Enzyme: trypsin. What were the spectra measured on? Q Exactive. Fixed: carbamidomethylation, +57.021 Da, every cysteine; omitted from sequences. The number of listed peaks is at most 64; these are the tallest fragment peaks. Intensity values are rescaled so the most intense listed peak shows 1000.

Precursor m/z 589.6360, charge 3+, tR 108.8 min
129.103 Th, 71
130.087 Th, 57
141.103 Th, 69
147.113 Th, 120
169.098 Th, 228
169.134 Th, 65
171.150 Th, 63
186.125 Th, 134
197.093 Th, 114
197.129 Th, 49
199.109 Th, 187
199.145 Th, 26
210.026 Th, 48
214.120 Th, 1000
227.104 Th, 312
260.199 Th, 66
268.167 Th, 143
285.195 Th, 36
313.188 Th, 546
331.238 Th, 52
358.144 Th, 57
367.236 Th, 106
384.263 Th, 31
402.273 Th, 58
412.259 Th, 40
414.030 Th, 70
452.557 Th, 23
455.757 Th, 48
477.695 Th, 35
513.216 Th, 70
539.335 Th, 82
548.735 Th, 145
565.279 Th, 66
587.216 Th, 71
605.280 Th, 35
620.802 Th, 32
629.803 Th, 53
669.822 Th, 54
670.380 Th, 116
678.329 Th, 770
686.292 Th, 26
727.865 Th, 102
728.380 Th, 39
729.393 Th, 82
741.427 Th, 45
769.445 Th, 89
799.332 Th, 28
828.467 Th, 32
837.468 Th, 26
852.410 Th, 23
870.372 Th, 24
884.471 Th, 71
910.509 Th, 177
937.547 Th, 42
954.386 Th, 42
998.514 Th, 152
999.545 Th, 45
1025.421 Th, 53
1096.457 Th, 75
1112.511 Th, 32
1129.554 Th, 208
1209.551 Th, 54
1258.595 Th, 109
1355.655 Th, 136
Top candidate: VNVVPEMNDVMHAAIK - 99%
Modified residues: none; Molecular formula: C76H127N21O23S2; Theoretical neutral mass: 1765.8855 Da; Intensity explained: 74%; Measured neutral mass: 1765.886 Da; Order taken from the database: V1-N2
Matched peaks:
129.103 y(1)-18
130.087 y(1)-17
147.113 y(1)
169.134 internal VP-28
171.150 internal VV-28
186.125 a(2)
197.093 b(2)-17
197.129 internal VP
199.109 internal PE-28
199.145 internal VV
214.120 b(2)
227.104 internal PE
260.199 y(2)
285.195 a(3)
313.188 b(3)
331.238 y(3)
358.144 internal PEM
384.263 y(4)-18
402.273 y(4)
412.259 b(4)
539.335 y(5)
565.279 y(10)^2+
587.216 internal PEMND
620.802 y(11)-18^2+
629.803 y(11)^2+
669.822 y(12)-17^2+
670.380 y(6)
678.329 y(12)^2+
727.865 y(13)^2+
769.445 y(7)
884.471 y(8)
998.514 y(9)
1129.554 y(10)
1258.595 y(11)
1355.655 y(12)